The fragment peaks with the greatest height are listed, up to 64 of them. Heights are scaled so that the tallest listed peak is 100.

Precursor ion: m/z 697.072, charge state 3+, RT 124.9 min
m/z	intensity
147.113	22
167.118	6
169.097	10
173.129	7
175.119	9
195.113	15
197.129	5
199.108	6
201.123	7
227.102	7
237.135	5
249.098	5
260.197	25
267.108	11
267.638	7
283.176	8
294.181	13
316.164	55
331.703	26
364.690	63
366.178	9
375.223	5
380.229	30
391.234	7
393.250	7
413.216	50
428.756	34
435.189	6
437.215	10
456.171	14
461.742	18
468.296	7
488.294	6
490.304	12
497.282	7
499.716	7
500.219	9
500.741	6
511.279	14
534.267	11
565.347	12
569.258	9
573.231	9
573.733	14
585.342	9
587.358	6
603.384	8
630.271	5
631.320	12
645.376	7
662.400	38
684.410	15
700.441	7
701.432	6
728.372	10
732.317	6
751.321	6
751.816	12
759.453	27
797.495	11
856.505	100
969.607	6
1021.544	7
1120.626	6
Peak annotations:
175.119 → y1
468.296 → y4
565.347 → y5
283.176 → y5^2
662.400 → y6
331.703 → y6^2
759.453 → y7
380.229 → y7^2
856.505 → y8
428.756 → y8^2
267.108 → b2
366.178 → b3
437.215 → b4
534.267 → b5
267.638 → b5^2
631.320 → b6
316.164 → b6^2
728.372 → b7
364.690 → b7^2
413.216 → b8^2
461.742 → b9^2
1021.544 → b10
511.279 → b10^2
1120.626 → b11
645.376 → y6-17
249.098 → b2-18
167.118 → internal-PP-28
169.097 → internal-AP
195.113 → internal-PP
197.129 → internal-PV
237.135 → internal-HV
294.181 → internal-PPV
391.234 → internal-PPPV
393.250 → internal-PPVV
490.304 → internal-PPPVV
585.342 → internal-PPPPPV
587.358 → internal-PPPPVV
603.384 → internal-PPPVVI
Suggested sequence: EHVAPPPPPVVIPPPPPPVR (99%)
Molecular formula: C101H157N25O23
Share of listed intensity explained: 74%
Protein: SH3 domain-containing protein (eps-8, A0A4V6M3U0)
Taxon: Caenorhabditis elegans
Order not shown by the fragments: E1-H2, P17-V19

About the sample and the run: The study's record names Caenorhabditis elegans and Homo sapiens. Proteolysis was carried out with trypsin. The mass spectrometer used was Q Exactive HF, with HCD as the fragmentation method.